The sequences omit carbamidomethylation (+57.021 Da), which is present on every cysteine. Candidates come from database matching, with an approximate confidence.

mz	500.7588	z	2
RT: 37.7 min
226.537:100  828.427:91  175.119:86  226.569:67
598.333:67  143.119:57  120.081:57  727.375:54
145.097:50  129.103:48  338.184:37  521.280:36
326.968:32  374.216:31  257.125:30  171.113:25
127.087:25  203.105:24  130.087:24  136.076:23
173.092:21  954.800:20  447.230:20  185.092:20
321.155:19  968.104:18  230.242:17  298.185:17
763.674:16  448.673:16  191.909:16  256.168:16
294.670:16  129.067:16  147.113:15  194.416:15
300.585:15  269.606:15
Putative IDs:
#1 ATTEFIYR: high, 99%
Molecular formula: C46H69N11O14; Precursor error: +0.5 ppm; Explained intensity: 40%; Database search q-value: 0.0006; Neutral mass: 999.503 Da
Peak annotations: 120.08 -> immonium F | 136.08 -> immonium Y | 145.10 -> a_2 | 173.09 -> b_2 | 175.12 -> y_1 | 321.16 -> y_2-NH3 | 338.18 -> y_2 | 598.33 -> y_4 | 727.38 -> y_5 | 828.43 -> y_6

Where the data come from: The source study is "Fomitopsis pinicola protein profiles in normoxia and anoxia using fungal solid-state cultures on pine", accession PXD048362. This one is from Fomitopsis pinicola. The proteins had been digested by trypsin. Mass spectrometer: Orbitrap Exploris 480.